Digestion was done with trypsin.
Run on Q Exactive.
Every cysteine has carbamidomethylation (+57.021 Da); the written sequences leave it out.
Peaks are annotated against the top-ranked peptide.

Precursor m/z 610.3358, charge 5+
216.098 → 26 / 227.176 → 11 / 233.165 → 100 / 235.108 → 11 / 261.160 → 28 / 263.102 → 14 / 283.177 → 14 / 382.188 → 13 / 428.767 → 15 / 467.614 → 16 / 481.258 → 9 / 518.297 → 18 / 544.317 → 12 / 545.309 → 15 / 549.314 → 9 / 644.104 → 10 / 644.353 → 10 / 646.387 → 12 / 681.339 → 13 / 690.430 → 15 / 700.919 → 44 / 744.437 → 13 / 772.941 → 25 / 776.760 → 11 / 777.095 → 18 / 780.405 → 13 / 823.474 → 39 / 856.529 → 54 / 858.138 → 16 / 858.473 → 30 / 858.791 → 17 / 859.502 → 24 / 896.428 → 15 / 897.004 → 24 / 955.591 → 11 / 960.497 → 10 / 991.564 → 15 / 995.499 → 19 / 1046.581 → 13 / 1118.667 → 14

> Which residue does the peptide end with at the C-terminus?
Arginine, symbol R.

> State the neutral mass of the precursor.
Mass (neutral) 3046.643 Da, computed as (m/z − 1.00728) × 5.

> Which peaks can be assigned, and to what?
233.165 → a2
856.529 → y7
700.919 → y12²⁺
823.474 → y15²⁺
858.473 → y23³⁺ M+1
261.160 → b2
216.098 → internal SQ
772.941 → y14²⁺
897.004 → y16²⁺
777.095 → y21³⁺ M+1
518.297 → y4
467.614 → y12³⁺
858.138 → y23³⁺
545.309 → internal PGKYV
428.767 → y7²⁺
283.177 → internal PGK
1118.667 → y9
744.437 → y13²⁺
681.339 → internal PFHVAE
382.188 → internal PFH
1046.581 → y19²⁺
646.387 → y5
955.591 → y8
776.760 → y21³⁺
481.258 → internal PFHV
549.314 → y15³⁺

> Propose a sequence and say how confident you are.
FLSQPFHVAEVFTGSPGKYVPLKETIR
Conf.: 0.99

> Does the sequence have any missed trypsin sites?
n = 2; after K18 and K23.